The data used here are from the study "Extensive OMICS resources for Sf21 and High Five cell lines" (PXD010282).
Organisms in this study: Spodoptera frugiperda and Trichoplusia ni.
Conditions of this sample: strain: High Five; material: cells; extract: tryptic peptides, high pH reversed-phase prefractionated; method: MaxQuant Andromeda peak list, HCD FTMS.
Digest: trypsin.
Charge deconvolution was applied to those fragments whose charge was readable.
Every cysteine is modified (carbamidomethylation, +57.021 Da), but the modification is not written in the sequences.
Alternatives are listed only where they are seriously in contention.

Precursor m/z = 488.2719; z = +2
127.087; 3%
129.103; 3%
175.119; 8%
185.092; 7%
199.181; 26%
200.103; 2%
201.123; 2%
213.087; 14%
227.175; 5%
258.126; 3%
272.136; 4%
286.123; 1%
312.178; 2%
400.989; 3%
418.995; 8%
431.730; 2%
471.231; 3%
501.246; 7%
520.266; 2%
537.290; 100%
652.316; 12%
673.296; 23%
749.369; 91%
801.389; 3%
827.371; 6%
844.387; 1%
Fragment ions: {"175.119": "y1 +R", "312.178": "y2 +H", "537.290": "y4 +PQ", "652.316": "y5 +D", "749.369": "y6 +P", "431.730": "y7^2 +L", "227.175": "b2 +LL", "520.266": "y4-NH3", "199.181": "a2", "185.092": "internal PD-CO", "213.087": "internal PD"}
Sequence: LLPDPQHR [firm]
Modified residues: none
Elemental formula: C43H70N14O12
Calculated mass: 974.5298 Da
Precursor mass error: -0.5 ppm
From protein: Glycogen debranching enzyme (LOC113495376, A0A7E5VNL0)
Residues: 389-396
Species: Trichoplusia ni
Neutral mass: 974.529 Da